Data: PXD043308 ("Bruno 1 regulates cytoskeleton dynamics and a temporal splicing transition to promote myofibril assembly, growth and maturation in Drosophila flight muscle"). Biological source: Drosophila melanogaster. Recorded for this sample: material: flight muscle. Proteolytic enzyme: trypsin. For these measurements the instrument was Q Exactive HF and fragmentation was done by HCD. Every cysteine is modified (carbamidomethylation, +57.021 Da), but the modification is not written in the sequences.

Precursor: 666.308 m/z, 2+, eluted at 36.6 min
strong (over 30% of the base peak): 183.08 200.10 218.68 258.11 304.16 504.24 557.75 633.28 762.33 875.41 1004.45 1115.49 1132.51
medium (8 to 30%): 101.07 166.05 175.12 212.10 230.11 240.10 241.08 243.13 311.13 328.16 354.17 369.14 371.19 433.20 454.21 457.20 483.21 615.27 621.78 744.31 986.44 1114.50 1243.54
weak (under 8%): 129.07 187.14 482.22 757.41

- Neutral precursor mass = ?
  First m/z − 1.00728, then × 2: 1330.601 Da.

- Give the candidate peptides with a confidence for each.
  1. AQQELEEAEER (firm, 99%)

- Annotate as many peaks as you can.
  immonium Q	101.07
y1	175.12
b2-NH3	183.08
b2	200.10
int. QE-CO	230.11
int. QE-H2O	240.10
int. EL	243.13
int. QE	258.11
y2	304.16
b3-NH3	311.13
b3	328.16
int. QEL	371.19
y3	433.20
b4	457.20
y4	504.24
y9-H2O(2+)	557.75
y5-H2O	615.27
y10-H2O(2+)	621.78
y5	633.28
y6-H2O	744.31
y6	762.33
y7	875.41
y8-H2O	986.44
y8	1004.45
y9-H2O	1114.50
y9-NH3	1115.49
y9	1132.51
y10-NH3	1243.54